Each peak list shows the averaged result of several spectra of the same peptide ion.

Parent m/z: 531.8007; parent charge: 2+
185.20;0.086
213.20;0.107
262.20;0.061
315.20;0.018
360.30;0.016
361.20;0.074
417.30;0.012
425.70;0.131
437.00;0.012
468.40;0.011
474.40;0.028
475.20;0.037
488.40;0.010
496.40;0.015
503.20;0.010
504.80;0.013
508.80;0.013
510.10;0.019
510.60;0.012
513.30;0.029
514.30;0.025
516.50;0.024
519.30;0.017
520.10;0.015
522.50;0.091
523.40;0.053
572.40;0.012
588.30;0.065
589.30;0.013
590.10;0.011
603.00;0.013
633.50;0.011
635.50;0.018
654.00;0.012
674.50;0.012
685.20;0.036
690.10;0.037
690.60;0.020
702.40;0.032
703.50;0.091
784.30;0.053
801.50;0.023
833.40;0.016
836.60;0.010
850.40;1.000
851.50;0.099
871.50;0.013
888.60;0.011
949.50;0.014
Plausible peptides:
- LVFDNLVSR [0.99]
Modifications: none | Molecular formula: C48H79N13O14 | Monoisotopic mass: 1061.5869 Da | Backbone bonds with an ion: 6 of 8 | Source protein: Actin-like protein arp5 (arp5, Q9Y7X8) | Position in protein: 48-56 | Organism: Schizosaccharomyces pombe | Stretches of unproven order: L1-V2, S8-R9
Fragment ions: [(262.20, "y2"), (361.20, "y3"), (474.40, "y4"), (588.30, "y5"), (703.50, "y6"), (850.40, "y7"), (425.70, "y7++"), (213.20, "b2"), (475.20, "b4"), (702.40, "b6"), (801.50, "b7"), (784.30, "b7-NH3"), (185.20, "a2"), (522.50, "precursor-H2O++"), (851.50, "y7 iso1")]

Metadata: Sample species: Schizosaccharomyces pombe. Fragmentation method: CID. The fragment scans are low resolution (about ±0.5 m/z).